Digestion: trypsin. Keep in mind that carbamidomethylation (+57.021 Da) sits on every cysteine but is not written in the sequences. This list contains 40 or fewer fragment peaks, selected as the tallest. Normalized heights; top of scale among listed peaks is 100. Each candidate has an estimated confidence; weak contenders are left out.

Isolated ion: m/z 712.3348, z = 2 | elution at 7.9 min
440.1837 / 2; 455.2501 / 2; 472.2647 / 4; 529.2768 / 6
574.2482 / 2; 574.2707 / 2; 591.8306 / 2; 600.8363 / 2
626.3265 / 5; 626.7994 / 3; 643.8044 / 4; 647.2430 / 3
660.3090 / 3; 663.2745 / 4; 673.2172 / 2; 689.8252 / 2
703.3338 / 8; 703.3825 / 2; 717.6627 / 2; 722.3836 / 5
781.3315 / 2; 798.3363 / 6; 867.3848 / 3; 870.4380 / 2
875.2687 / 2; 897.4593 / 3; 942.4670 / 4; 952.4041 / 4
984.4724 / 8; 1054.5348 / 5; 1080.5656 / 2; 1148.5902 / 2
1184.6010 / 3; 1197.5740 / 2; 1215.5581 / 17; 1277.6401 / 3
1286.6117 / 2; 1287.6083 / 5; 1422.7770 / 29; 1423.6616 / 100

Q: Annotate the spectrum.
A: y4 at 472.2647, y5 +G at 529.2768, y6 +P at 626.3265, y9 +SPS at 897.4593, y10 +S at 984.4724, y13 +GSS at 1215.5581, y14 +A at 1286.6117, y14^2+ at 643.8044, b5 at 440.1837, b9 at 798.3363, b11 +PG at 952.4041, y13-H2O at 1197.5740, precursor-H2O^2+ at 703.3338, precursor at 1423.6616

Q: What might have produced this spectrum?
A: HAGSSSSPSPGPPMK 99%

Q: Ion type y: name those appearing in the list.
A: y4, y5, y6, y9, y10, y13 and y14.

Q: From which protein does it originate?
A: Nuclear transition protein 2 (Tnp2, P11378), residues 46 to 60.

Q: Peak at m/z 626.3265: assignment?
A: Identity of m/z 626.3265: y6 - the last 6 residues (PGPPMK), charge 1+.

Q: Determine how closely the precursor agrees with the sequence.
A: Error -0.8 ppm vs. calculated m/z 712.3354.